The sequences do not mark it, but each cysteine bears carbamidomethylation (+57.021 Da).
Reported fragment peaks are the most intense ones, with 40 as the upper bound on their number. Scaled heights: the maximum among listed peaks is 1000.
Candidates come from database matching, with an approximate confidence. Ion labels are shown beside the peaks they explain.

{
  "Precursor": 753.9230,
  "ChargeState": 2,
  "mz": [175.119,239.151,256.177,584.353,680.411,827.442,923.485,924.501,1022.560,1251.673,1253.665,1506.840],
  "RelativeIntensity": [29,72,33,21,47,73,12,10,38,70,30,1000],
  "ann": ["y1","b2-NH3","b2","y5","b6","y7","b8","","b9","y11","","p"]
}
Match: VRPLVDNEVPNVR
Confidence: good
Theoretical neutral mass: 1505.8314 Da
Error: +0.0 ppm
Share of listed intensity explained: 97%
Cleavages seen: 5 of 12
Species: Trichoplusia ni
Order not shown by the fragments: V1-R2, P3-D6, N7-E8, P10-V12

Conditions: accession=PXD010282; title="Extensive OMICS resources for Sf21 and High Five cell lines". Organisms in this study: Spodoptera frugiperda and Trichoplusia ni. Recorded for this sample: strain: High Five; material: cells; extract: tryptic peptides, high pH reversed-phase prefractionated; method: MaxQuant Andromeda peak list, HCD FTMS. Enzyme used for proteolysis: trypsin. Processing: isotope clusters collapsed and converted to charge 1; other peaks left as measured.